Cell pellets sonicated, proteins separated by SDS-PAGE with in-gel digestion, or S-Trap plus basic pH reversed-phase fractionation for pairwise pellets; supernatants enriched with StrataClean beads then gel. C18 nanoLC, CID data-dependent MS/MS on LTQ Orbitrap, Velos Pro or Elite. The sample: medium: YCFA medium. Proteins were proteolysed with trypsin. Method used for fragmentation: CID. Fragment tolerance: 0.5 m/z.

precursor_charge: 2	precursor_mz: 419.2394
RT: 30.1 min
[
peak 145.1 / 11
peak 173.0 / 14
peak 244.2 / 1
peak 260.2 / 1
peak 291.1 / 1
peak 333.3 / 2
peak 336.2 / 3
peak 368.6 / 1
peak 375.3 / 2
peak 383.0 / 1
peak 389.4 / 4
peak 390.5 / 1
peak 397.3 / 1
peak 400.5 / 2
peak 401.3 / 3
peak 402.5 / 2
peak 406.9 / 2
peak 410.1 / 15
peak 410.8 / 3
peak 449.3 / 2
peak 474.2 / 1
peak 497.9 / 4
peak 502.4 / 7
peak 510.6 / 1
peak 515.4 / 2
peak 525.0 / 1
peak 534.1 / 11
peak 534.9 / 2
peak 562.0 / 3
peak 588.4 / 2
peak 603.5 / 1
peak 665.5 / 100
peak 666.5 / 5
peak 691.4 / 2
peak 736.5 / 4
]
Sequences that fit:
1. TAYLIEK, probability 0.99
Modifications: none
Monoisotopic mass: 836.4644 Da
Error: -0.1 ppm
Backbone bonds with an ion: 5 of 6
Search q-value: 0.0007
Source protein: Histidine--tRNA ligase (SAMN02745229_01537, A0A1M5YJ77)
Protein positions: 358-364
Measured neutral mass: 836.464 Da
Order taken from the database: I5-E6
Ion assignments:
[
peak 145.1 / 11 "a2"
peak 173.0 / 14 "b2"
peak 244.2 / 1 "unknown"
peak 260.2 / 1 "unknown"
peak 291.1 / 1 "unknown"
peak 333.3 / 2 "y5^2"
peak 336.2 / 3 "b3"
peak 368.6 / 1 "unknown"
peak 375.3 / 2 "unknown"
peak 383.0 / 1 "unknown"
peak 389.4 / 4 "y3"
peak 390.5 / 1 "y3 13C"
peak 397.3 / 1 "unknown"
peak 400.5 / 2 "unknown"
peak 401.3 / 3 "unknown"
peak 402.5 / 2 "unknown"
peak 406.9 / 2 "unknown"
peak 410.1 / 15 "prec-H2O^2"
peak 410.8 / 3 "unknown"
peak 449.3 / 2 "b4"
peak 474.2 / 1 "unknown"
peak 497.9 / 4 "unknown"
peak 502.4 / 7 "y4"
peak 510.6 / 1 "unknown"
peak 515.4 / 2 "unknown"
peak 525.0 / 1 "unknown"
peak 534.1 / 11 "unknown"
peak 534.9 / 2 "unknown"
peak 562.0 / 3 "unknown"
peak 588.4 / 2 "unknown"
peak 603.5 / 1 "unknown"
peak 665.5 / 100 "y5"
peak 666.5 / 5 "y5 13C"
peak 691.4 / 2 "b6"
peak 736.5 / 4 "y6"
]